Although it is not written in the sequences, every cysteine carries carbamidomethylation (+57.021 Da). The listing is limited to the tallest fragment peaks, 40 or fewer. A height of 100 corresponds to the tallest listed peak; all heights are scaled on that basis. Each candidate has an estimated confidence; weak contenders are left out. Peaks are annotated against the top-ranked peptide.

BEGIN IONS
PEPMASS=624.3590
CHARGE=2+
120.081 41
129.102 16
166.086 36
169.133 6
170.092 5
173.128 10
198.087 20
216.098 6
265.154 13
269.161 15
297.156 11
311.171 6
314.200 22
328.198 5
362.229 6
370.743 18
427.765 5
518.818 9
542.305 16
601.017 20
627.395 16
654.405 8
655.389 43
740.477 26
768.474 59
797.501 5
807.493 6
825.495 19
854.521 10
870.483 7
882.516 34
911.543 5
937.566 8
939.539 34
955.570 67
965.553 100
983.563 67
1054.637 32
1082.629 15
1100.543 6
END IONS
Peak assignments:
mz,ion
166.09,y1
265.15,y2
542.31,b5
655.39,b6
328.20,b6^2+
768.47,b7
825.50,b8
882.52,b9
983.56,b10
1082.63,b11
965.55,b10-18
627.40,a6
740.48,a7
797.50,a8
854.52,a9
955.57,a10
1054.64,a11
198.09,int(GGT-18)
216.10,int(GGT)
120.08,imm. F
Peptide matches:
  GTIRNILGGTVF | firm, 99%
PTMs: none
Molecular formula: C56H94N16O16
Matched intensity: 74%
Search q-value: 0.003
Residues the ladder does not order: G1-N5

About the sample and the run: Sample source (organism): Caenorhabditis elegans. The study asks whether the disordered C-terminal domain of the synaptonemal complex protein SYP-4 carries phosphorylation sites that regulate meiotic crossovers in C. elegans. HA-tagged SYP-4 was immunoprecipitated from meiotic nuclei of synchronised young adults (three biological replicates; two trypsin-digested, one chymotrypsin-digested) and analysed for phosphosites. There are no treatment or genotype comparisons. The sample: strain: syp-4::ha(ie29); gfp::cosa-1(meIs8); genotype: HA-tagged SYP-4, GFP-tagged COSA-1; material: meiotic nuclei from germline; time: young adult (48 hours after L1); medium: peptone-enriched nematode growth medium with E. coli OP50; treatment: bait: anti-HA antibody (SYP-4::HA); extract: anti-HA immunoprecipitation, in-gel digestion. The digestion used chymotrypsin.